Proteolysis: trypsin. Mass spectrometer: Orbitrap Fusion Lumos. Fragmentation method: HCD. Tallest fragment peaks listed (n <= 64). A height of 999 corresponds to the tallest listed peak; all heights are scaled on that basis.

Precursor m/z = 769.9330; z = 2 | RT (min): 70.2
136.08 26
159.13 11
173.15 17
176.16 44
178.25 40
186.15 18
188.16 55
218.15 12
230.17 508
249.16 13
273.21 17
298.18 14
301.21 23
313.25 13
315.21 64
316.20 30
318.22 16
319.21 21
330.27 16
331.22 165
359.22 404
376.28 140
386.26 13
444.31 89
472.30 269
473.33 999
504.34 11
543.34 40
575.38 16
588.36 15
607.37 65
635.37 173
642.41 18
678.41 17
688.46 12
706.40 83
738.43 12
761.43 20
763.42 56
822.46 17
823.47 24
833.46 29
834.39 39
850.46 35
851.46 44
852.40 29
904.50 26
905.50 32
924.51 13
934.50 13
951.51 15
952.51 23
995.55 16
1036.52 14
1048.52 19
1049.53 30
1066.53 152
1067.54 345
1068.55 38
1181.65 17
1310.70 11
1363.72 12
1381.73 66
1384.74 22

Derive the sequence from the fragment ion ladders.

From precursor m/z 769.9330 and charge 2+, the neutral mass comes to 1537.851 Da.

y ions read from the C-terminal end; the starting point is water plus a proton (19.018):
y1 376.28: +357.26 = K(+229.16)
y2 473.33: +97.05 = P
y3 588.36: +115.03 = D
y? 833.46: +245.10 = maybe M + N; order not shown
y? 904.50: +71.04 = A
Last y ion to whole peptide (MH+): 634.36 = an unassigned stretch

Start at 1.007 (a proton) and follow the b series from the N-terminus:
b1 359.22: +358.21 = E with the terminal +229.16
b2 472.30: +113.08 = L/I
b3 635.37: +163.07 = Y
b4 706.40: +71.03 = A
b5 763.42: +57.02 = G
b6 850.46: +87.04 = S
b7 951.51: +101.05 = T
b8 1066.53: +115.02 = D
The whole peptide (MH+ - H2O) lies 454.32 above the last b ion, matching maybe K(+229.16) + P; order not shown

The peptide [+229.1629]-ELYAGSTDPK[+229.1629] is the match, with a theoretical mass of 1537.839 Da. Telling L from I takes more than these masses.

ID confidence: very high
Ion assignments: 136.08: immonium Y | 230.17: cleaved tag | 331.22: a1 | 359.22: b1 | 376.28: y1 | 444.31: a2 | 472.30: b2 | 473.33: y2 | 588.36: y3 | 607.37: a3 | 635.37: b3 | 678.41: a4 | 706.40: b4 | 761.43: precursor-NH3++ | 763.42: b5 | 822.46: a6 | 833.46: y6 | 850.46: b6 | 904.50: y7 | 951.51: b7 | 1048.52: b8-H2O | 1066.53: b8